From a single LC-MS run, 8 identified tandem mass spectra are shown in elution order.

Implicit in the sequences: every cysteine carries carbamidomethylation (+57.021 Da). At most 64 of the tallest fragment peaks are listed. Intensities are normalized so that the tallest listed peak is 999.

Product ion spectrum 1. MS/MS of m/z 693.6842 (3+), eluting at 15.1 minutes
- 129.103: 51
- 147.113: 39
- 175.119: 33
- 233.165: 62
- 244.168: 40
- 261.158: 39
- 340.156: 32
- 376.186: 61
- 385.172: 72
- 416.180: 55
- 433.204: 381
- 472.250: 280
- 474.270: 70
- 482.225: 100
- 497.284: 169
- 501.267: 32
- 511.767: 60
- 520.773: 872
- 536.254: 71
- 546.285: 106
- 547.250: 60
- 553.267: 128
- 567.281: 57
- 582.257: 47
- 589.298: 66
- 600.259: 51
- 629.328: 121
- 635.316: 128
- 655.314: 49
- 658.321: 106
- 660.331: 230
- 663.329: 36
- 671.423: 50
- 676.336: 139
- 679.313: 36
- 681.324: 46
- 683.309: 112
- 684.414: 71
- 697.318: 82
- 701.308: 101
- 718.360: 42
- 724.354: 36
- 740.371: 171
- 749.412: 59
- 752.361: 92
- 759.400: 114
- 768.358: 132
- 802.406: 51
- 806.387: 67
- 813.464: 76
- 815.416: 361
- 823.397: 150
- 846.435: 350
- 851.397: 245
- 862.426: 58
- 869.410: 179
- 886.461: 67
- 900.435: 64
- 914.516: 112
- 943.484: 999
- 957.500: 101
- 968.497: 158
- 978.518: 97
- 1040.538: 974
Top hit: AVPAPSEASGATPPSVADNAAAK, 90%
Calculated monoisotopic mass: 2078.0280 Da; Neutral mass: 2078.031 Da
Peak annotations: y10 at 943.484; y11 at 1040.538; y11++ at 520.773; y9 at 846.435; y10++ at 472.250; y7 at 660.331; y8 at 759.400; int PAPSE at 482.225; int APSE at 385.172; y5 at 474.270; y6 at 589.298; y11-H2O++ at 511.767; int PPSVAD at 567.281; y1-H2O at 129.103; y1 at 147.113

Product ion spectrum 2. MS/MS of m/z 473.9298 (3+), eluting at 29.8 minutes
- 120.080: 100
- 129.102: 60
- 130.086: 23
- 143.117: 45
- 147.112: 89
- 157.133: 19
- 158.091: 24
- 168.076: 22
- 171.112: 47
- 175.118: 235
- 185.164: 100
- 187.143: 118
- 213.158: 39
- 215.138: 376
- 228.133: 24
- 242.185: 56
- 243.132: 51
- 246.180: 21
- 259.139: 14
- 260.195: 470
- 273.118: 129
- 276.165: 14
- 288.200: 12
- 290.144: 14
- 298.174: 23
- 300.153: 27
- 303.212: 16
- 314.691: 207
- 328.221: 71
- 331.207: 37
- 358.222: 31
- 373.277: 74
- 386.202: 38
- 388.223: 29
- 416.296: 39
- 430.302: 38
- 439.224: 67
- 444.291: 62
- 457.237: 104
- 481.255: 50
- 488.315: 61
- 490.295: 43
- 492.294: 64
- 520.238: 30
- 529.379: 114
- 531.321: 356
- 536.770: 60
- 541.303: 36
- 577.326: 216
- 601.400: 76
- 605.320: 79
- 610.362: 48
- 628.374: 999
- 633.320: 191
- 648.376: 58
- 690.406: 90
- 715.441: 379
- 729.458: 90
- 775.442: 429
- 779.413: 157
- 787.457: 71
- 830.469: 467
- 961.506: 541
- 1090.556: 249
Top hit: KFDEIPLSTITR, 90%
Calculated monoisotopic mass: 1418.7769 Da; Neutral mass: 1418.768 Da
Peak annotations: y1 at 175.118; y5 at 577.326; b5 at 633.320; b8-NH3++ at 457.237; imm(F) at 120.080; y6 at 690.406; y7 at 787.457; y4 at 490.295; b4 at 520.238; y1-NH3 at 158.091; y2-NH3 at 259.139; y2 at 276.165

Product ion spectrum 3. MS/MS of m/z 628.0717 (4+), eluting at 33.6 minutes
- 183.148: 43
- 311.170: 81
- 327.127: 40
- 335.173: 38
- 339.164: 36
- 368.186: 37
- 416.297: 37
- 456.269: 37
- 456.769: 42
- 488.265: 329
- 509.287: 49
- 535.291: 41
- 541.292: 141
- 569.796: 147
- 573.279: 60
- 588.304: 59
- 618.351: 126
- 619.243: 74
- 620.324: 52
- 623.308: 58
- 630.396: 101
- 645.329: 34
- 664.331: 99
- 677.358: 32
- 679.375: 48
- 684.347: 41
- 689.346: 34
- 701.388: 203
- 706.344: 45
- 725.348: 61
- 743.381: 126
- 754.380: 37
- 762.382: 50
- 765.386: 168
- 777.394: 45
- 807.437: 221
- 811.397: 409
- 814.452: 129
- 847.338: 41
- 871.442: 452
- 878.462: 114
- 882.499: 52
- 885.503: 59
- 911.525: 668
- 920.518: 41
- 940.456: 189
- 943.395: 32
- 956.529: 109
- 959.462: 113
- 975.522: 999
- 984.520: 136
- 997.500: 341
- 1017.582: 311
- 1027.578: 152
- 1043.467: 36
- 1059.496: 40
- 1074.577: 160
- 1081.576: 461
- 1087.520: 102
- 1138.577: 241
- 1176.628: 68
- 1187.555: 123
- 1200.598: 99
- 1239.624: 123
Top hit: NNFYGGHGIVGAQIPLGAGLAM[Oxidation]AHK, 90%
Calculated monoisotopic mass: 2508.2696 Da; Neutral mass: 2508.258 Da
Peak annotations: y11 at 1081.576; y9 at 871.442; y11-CH4SO at 1017.582; y11++ at 541.292; y10 at 984.520; y7 at 743.381; b12 at 1187.555; y5 at 573.279; b14-NH3++ at 706.344; b8 at 847.338; b10 at 1059.496; y6-NH3++ at 335.173; b9-NH3 at 943.395
Another precursor seems to contribute: EGGLGNLTYPLM[Oxidation]SDLKR, charge 3, m/z 627.32; its peaks: y3 at 416.297; y5 at 618.351; y6 at 765.386; y8 at 975.522

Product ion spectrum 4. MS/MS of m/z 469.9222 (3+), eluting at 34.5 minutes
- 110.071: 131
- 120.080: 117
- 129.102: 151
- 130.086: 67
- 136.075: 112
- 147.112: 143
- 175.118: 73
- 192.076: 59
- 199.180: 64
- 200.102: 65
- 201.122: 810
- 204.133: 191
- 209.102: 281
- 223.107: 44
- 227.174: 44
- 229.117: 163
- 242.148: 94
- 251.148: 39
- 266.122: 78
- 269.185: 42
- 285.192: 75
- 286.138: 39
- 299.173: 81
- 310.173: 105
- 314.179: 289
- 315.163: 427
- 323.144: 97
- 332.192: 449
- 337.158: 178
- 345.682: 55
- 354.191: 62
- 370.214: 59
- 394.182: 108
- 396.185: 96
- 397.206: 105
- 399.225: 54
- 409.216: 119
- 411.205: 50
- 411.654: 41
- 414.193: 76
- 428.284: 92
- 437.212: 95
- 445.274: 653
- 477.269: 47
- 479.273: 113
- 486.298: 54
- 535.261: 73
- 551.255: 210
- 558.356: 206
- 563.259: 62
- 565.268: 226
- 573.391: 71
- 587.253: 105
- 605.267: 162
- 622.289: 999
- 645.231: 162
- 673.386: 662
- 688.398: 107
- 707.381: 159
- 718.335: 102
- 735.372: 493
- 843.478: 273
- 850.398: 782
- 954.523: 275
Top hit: DLAHQGLDLIQGK, 99%
Calculated monoisotopic mass: 1406.7518 Da; Neutral mass: 1406.745 Da
Peak annotations: b6 at 622.289; a2 at 201.122; b8 at 850.398; y6 at 673.386; y4 at 445.274; b7 at 735.372; y3 at 332.192; y3-NH3 at 315.163; y3-H2O at 314.179; int AH at 209.102; y9-NH3 at 954.523; b5 at 565.268; y5 at 558.356; y2 at 204.133; int AHQ at 337.158; b2 at 229.117; b6-NH3 at 605.267; a7 at 707.381; y1-H2O at 129.102; y1 at 147.112; imm(H) at 110.071; a4 at 409.216; int AHQG at 394.182; int HQG at 323.144; b4 at 437.212; int IQ at 242.148; int HQ at 266.122; int QGLD at 414.193; y1-NH3 at 130.086; int LI-CO at 199.180; y9-H2O++ at 477.269; int LI at 227.174; int GLD at 286.138

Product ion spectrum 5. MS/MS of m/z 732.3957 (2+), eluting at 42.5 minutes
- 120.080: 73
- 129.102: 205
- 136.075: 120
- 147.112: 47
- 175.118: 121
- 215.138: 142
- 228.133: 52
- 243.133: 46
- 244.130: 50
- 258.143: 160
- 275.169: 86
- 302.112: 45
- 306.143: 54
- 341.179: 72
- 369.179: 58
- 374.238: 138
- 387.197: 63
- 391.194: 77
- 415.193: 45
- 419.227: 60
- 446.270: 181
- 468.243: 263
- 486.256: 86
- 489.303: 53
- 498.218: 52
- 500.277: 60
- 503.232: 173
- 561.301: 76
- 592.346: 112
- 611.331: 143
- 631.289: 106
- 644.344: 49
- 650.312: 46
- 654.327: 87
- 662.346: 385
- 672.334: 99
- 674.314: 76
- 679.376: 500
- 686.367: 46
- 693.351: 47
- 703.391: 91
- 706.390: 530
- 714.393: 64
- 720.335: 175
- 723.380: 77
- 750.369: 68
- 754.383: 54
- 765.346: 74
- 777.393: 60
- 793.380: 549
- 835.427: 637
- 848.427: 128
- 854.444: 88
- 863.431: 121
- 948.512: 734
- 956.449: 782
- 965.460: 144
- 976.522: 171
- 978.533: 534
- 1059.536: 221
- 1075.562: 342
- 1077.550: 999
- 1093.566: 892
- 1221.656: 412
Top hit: EIKDWLSFAVQK, 99%
Calculated monoisotopic mass: 1462.7820 Da; Neutral mass: 1462.777 Da
Peak annotations: y9 at 1093.566; y8 at 978.533; y6 at 679.376; y10 at 1221.656; y6-NH3 at 662.346; y9-H2O at 1075.562; b4-H2O at 468.243; y1-H2O at 129.102; y2-NH3 at 258.143; y10++ at 611.331; a2 at 215.138; y3 at 374.238; y5 at 592.346; b5 at 672.334; b7-H2O at 854.444; b5-H2O at 654.327; b4 at 486.256; y2 at 275.169; precursor-H2O++ at 723.380; imm(F) at 120.080; int LSFA at 419.227; int SFA at 306.143; y1 at 147.112; b2 at 243.133; int DWL at 415.193

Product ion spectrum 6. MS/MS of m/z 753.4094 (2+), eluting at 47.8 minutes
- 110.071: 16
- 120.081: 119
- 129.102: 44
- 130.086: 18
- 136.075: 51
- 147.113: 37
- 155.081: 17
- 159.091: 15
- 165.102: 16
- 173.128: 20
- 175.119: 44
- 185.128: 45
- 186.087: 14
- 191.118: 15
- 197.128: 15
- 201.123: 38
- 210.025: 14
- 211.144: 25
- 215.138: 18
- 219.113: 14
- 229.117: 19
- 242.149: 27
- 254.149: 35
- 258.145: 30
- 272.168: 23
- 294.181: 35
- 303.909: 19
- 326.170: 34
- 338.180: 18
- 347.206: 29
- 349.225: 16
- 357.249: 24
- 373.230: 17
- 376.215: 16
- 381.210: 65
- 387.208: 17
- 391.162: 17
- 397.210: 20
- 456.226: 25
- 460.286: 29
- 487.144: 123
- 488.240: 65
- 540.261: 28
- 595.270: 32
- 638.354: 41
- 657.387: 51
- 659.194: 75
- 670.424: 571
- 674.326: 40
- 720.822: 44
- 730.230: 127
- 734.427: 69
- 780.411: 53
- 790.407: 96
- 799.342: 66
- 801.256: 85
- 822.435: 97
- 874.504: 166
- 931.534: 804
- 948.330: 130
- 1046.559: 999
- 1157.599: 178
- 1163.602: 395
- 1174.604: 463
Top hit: IAFQDGGFPLLATR, 99%
Calculated monoisotopic mass: 1504.8038 Da; Neutral mass: 1504.804 Da
Peak annotations: y10 at 1046.559; y9 at 931.534; y6 at 670.424; y11-NH3 at 1157.599; imm(F) at 120.081; b2 at 185.128; y1 at 175.119; y3 at 347.206; y4 at 460.286; int PL at 211.144; int FQD at 391.162; int AF-CO at 191.118; int AF at 219.113

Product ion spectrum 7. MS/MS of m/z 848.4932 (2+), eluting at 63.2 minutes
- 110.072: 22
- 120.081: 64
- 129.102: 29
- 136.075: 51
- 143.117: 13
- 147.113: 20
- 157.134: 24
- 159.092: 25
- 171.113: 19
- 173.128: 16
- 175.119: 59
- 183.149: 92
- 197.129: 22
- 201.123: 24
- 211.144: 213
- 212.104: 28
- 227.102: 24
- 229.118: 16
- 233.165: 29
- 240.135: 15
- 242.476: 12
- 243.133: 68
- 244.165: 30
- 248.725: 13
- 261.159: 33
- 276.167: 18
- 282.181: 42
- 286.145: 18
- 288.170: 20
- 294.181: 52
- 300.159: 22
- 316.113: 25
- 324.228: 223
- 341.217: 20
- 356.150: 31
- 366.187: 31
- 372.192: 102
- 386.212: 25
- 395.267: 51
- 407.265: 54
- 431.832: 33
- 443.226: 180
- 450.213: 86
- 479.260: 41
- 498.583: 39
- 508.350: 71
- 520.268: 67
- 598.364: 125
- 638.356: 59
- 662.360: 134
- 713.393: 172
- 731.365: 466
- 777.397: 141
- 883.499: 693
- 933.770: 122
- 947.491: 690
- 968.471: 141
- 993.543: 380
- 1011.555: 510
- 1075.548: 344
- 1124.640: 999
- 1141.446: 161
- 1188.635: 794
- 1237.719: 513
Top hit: AIPLILQGLDLVGM[Oxidation]AR, 99%
Calculated monoisotopic mass: 1694.9753 Da; Neutral mass: 1694.972 Da
Peak annotations: y11-CH4SO at 1124.640; y11 at 1188.635; y9-CH4SO at 883.499; y9 at 947.491; y12-CH4SO at 1237.719; y10-CH4SO at 1011.555; y10 at 1075.548; int IPL at 324.228; y7-CH4SO at 713.393; y7 at 777.397; y6 at 662.360; y6-CH4SO at 598.364; y4 at 450.213; b5 at 508.350; y1 at 175.119; b4 at 395.267; b3 at 282.181; y4-CH4SO at 386.212; a2 at 157.134

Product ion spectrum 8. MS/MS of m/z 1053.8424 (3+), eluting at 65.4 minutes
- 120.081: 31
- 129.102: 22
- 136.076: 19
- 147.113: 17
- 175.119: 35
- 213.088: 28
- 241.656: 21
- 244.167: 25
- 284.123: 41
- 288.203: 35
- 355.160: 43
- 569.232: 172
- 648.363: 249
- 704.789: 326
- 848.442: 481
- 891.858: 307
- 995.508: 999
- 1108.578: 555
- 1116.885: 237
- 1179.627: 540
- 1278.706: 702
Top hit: AIDHDCNDIPDAAMTAAVVALFAEGTTTIR, 90%
Calculated monoisotopic mass: 3158.5012 Da; Neutral mass: 3158.505 Da
Peak annotations: y9 at 995.508; y12 at 1278.706; y10 at 1108.578; y11 at 1179.627; y8 at 848.442; b13++ at 704.789; b17++ at 891.858; y6 at 648.363; int PDAA at 355.160; int PDA at 284.123; y1 at 175.119; y2 at 288.203; imm(F) at 120.081

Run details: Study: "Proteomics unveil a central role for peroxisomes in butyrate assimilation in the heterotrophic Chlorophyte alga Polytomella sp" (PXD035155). The sample was prepared from Polytomella sp. SAG 198.80. The study asks which metabolic pathways let the non-photosynthetic green alga Polytomella sp. assimilate butyrate, a volatile fatty acid found in dark fermentation effluents. Cells were grown on acetate or butyrate at 1 gC/L, sampled in exponential phase and compared by label-free quantitative proteomics, with three biological replicates per carbon source. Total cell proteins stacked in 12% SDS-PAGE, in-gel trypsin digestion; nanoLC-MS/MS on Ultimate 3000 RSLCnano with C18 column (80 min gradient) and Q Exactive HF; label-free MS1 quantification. Sample conditions: strain: SAG 198.80; material: cells; medium: HAP medium with acetate (1 gC/L); time: exponential growth phase. The enzyme used for digestion was trypsin. MS instrument: Q Exactive HF.